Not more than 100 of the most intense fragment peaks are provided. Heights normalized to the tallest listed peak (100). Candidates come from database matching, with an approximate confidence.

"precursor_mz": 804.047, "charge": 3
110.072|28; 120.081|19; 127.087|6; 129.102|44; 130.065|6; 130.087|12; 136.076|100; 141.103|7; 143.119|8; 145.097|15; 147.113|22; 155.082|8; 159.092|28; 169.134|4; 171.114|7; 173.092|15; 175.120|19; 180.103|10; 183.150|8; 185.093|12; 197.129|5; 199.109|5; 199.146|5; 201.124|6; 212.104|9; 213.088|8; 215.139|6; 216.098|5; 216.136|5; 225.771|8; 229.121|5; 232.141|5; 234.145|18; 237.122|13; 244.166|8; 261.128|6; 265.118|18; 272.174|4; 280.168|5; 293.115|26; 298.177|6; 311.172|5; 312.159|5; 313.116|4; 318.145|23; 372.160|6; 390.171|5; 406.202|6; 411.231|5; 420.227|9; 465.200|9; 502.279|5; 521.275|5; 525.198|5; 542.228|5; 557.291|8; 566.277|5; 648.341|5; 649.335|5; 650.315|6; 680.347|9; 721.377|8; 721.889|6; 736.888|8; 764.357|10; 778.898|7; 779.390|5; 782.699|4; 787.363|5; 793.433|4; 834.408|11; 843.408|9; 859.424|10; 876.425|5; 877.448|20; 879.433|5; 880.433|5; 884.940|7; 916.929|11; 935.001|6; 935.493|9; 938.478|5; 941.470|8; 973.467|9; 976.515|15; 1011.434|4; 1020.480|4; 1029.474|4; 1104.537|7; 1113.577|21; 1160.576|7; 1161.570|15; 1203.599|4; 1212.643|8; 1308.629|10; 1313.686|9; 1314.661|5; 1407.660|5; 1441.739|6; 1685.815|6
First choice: ATYELM[+15.9949]EDGATVHVLNETWSK (almost certain, 99%)
Formula: C105H160N26O37S; Bonds covered: 17 of 20; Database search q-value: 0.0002
Fragment matches: {"147.113": "y1", "234.145": "y2", "420.227": "y3", "521.275": "y4", "650.315": "y5", "764.357": "y6", "877.448": "y7", "976.515": "y8", "1113.577": "y9", "557.291": "y9++", "1212.643": "y10", "1313.686": "y11", "1441.739": "y13", "721.377": "y13++", "778.898": "y14++", "1685.815": "y15", "843.408": "y15++", "916.929": "y16++", "973.467": "y17++", "173.092": "b2", "465.200": "b4", "129.102": "y1-H2O", "130.087": "y1-NH3", "216.136": "y2-H2O", "859.424": "y7-H2O", "648.341": "y11-H2O++", "834.408": "y15-H2O++", "941.470": "y17-CH4SO++", "1029.474": "y18-NH3++", "155.082": "b2-H2O", "318.145": "b3-H2O", "145.097": "a2", "201.124": "TV internal", "237.122": "TY-CO internal", "261.128": "LM[+15.9949] internal", "265.118": "TY internal", "293.115": "YE internal", "372.160": "ELM[+15.9949]-H2O internal", "390.171": "ELM[+15.9949] internal", "110.072": "immonium H", "136.076": "immonium Y", "159.092": "immonium W"}

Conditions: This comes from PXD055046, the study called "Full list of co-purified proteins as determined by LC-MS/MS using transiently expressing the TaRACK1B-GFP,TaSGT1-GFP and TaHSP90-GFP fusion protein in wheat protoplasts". The sample was prepared from Triticum aestivum. Sample details: material: protoplasts; genotype: transient expression of TaSGT1-GFP; treatment: bait TaSGT1-GFP; time: 16 h after transfection; extract: immunoprecipitation eluate. The proteins were cleaved with trypsin. These are HCD spectra.